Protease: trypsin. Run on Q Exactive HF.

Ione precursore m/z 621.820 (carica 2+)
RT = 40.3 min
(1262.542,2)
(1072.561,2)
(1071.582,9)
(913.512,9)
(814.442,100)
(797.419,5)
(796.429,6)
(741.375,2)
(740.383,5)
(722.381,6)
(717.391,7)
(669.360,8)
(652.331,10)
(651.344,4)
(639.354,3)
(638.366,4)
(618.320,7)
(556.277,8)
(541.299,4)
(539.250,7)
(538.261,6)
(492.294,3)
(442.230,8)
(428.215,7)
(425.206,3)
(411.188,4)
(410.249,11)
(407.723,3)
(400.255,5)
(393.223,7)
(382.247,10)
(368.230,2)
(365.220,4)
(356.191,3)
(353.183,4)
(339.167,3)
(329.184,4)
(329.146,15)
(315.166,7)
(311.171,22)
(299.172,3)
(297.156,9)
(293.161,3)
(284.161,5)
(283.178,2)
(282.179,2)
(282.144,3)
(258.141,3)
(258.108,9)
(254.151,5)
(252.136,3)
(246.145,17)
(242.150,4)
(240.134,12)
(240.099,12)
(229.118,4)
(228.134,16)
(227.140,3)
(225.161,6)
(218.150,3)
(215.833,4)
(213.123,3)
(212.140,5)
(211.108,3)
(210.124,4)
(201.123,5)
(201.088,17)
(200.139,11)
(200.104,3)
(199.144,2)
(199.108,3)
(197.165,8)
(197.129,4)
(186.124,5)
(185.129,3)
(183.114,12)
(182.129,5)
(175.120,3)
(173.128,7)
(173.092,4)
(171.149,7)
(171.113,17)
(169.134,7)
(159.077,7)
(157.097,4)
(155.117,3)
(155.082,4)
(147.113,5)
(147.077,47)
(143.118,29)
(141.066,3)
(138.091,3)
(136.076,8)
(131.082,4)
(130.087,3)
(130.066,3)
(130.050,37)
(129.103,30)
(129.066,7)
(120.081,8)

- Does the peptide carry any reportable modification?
  Nope.

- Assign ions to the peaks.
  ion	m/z
y1-H2O	129.066
y1-NH3	130.050
y1	147.077
a2	200.139
b2-H2O	210.124
b2-NH3	211.108
b2	228.134
y2-NH3	229.118
y2	246.145
b3-NH3	282.144
b3	299.172
AEQ internal	329.146
y3-H2O	356.191
b4-NH3	411.188
b4	428.215
AEQL internal	442.230
b5-H2O	538.261
b5-NH3	539.250
b5	556.277
b6-H2O	651.344
b6-NH3	652.331
b6	669.360
b7-H2O	722.381
y7-H2O	797.419

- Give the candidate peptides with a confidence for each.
  QVAEQLAEQVQ
Confidence: very strong, 99%

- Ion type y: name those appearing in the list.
  y1 and y2.

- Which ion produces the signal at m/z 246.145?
  Ion y2 is the peak at m/z 246.145: the last 2 residues (VQ), charge 1+.

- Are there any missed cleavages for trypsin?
  No missed cleavages.

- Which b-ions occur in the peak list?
  b2, b3, b4, b5 and b6.